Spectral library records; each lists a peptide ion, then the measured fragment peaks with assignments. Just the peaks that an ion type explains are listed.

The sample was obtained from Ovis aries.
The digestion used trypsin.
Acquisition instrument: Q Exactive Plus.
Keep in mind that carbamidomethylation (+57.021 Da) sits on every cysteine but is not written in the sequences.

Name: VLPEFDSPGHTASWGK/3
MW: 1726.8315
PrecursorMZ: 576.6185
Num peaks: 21
120.081 100 immonium F
129.102 65 y1-H2O
130.086 25 y1-NH3
147.113 41 y1
159.092 71 immonium W
185.165 97 a2
204.134 42 y2
213.160 31 b2
390.213 19 y3
470.735 27 y9^2+
477.245 26 y4
489.199 19 internal PEFD
514.251 23 y10^2+
548.283 23 y5
645.300 22 y12^2+
649.329 42 y6
843.406 19 y8
940.460 57 y9
1027.501 23 y10
1142.524 17 y11
1289.586 16 y12
Reliability: almost certain

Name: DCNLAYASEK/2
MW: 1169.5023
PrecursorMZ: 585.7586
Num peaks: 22
84.045 31 immonium E-H2O
84.081 60 immonium K-NH3
86.097 100 immonium L/I
87.056 36 immonium N
88.040 29 a1
102.055 21 immonium E
129.102 98 y1-H2O
130.086 31 y1-NH3
133.044 13 immonium C(cam)
136.076 45 immonium Y
147.113 57 y1
248.070 17 a2
258.145 24 y2-H2O
276.065 55 b2
276.155 19 y2
299.171 12 internal NLA
363.187 48 y3
390.107 19 b3
434.225 35 y4
597.287 39 y5
668.324 41 y6
781.403 16 y7
Reliability: almost certain

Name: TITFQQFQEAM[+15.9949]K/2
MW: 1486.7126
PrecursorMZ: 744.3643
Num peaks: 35
120.081 35 immonium F
129.102 20 y1-H2O
130.086 8 y1-NH3
147.112 15 y1
187.144 100 a2
197.128 15 b2-H2O
215.139 56 b2
221.128 35 internal TF-CO
230.150 5 y2-CH4SO
249.123 10 internal TF
257.126 7 internal QQ
276.135 17 y2-H2O
294.149 11 y2
298.176 22 b3-H2O
301.185 6 y3-CH4SO
316.187 14 b3
365.184 10 y3
377.182 8 internal TFQ
404.191 7 internal FQQ
430.228 8 y4-CH4SO
494.224 11 y4
558.288 9 y5-CH4SO
604.271 6 y5-H2O
605.260 7 y5-NH3
622.286 8 y5
705.359 15 y6-CH4SO
769.355 18 y6
833.414 14 y7-CH4SO
880.387 8 y7-NH3
897.404 10 y7
961.472 12 y8-CH4SO
1008.443 10 y8-NH3
1025.458 7 y8
1209.585 14 y10-CH4SO
1273.573 9 y10
Reliability: almost certain

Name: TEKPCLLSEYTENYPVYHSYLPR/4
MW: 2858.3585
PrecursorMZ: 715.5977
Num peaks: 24
203.102 17 a2
231.097 17 b2
272.172 15 y2
312.154 6 internal LSE-H2O
330.167 8 internal LSE
345.141 10 internal TEN
371.174 18 internal PCL
484.257 11 internal PCLL
531.290 7 y4-NH3
548.320 9 y4
566.301 33 y9^2+
635.341 25 y5
647.834 8 y10^2+
648.332 10 y10^2+ iso1
729.362 26 b6
772.409 33 y6
842.440 14 b7
929.479 8 b8
935.472 36 y7
1034.541 15 y8
1058.522 15 b9
1131.594 100 y9
1294.660 11 y10
1408.690 8 y11
Reliability: almost certain